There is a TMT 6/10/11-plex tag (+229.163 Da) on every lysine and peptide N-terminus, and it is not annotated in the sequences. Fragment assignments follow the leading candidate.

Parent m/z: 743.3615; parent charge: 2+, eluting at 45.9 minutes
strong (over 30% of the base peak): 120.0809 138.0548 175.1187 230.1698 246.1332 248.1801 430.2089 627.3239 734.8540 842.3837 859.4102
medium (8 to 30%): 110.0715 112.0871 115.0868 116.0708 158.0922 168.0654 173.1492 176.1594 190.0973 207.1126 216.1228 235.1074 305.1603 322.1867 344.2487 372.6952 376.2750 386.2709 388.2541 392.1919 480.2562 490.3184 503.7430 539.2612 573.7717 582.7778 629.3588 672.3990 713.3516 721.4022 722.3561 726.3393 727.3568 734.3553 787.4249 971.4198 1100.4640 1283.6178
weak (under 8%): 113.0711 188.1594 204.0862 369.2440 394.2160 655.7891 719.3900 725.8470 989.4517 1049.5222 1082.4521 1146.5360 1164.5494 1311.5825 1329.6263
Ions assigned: 112.09 imm(R-NH3), 120.08 imm(F), 158.09 y1-NH3, 175.12 y1, 207.11 internal-SF-CO, 230.17 cleaved tag, 235.11 internal-SF, 305.16 y2-NH3, 322.19 y2, 386.27 b1, 392.19 y3-NH3, 430.21 b5 2+, 480.26 y4, 503.74 b6 2+, 539.26 b7 2+, 573.77 b8-H2O 2+, 582.78 b8 2+, 627.32 y5, 629.36 b3, 727.36 b4-NH3, 734.36 precursor-H2O 2+, 734.85 precursor-NH3 2+, 842.38 b5-NH3, 859.41 b5, 971.42 y8, 989.45 b6-NH3, 1082.45 y9-H2O, 1100.46 y9, 1146.54 b8-H2O, 1164.55 b8
Proposed peptide: RENDDFASFR (99%)
PTMs: only the fixed ones | Error: -8.5 ppm | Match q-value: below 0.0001 | Source protein: Histidine-rich glycoprotein (hrg, A0A915VF08) | Organism: Equus caballus | Residues whose order the peaks leave open: none

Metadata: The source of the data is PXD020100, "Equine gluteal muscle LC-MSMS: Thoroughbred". Origin (species): Equus caballus. Conditions of this sample: strain: Thoroughbred; material: gluteus medius muscle; mixed groups: 5 RER-susceptible and 5 control horses in one TMT11 multiplex. Digestion of the proteins employed trypsin. These spectra were measured on Q Exactive HF.